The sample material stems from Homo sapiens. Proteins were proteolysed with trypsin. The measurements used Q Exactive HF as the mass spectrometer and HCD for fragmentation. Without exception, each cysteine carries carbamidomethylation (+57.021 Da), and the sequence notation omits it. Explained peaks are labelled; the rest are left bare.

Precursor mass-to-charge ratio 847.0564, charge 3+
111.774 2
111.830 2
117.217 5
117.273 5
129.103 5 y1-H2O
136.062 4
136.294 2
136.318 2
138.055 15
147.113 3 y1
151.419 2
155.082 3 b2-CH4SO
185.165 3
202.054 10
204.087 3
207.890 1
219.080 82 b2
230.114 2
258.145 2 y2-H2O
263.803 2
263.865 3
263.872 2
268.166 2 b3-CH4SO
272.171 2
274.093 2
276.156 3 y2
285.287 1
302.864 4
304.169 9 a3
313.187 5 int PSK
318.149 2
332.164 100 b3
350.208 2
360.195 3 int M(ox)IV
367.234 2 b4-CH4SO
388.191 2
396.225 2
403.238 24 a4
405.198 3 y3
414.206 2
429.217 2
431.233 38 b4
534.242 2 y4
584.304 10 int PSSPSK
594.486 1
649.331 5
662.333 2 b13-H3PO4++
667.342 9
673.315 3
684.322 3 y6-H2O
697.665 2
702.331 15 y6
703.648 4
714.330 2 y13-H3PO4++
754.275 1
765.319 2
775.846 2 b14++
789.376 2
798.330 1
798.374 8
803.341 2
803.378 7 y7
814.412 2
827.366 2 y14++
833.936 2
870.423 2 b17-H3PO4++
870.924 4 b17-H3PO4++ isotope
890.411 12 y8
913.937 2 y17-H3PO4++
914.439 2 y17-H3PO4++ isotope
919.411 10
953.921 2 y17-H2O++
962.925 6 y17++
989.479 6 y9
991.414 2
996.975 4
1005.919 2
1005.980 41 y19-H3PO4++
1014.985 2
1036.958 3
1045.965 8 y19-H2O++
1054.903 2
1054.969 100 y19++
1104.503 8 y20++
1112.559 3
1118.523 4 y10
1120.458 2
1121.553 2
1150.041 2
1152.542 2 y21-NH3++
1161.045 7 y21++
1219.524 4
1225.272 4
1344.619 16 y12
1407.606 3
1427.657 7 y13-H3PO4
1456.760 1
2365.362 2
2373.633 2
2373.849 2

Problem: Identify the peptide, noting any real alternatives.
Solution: AM(ox)IVPSSPSKT(ph)PEEVSTPAEEEK
Confidence: 99%

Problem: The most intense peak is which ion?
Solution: The peak at m/z 332.164 is assigned to b3, which represents the first 3 residues (AMI), charge 1+.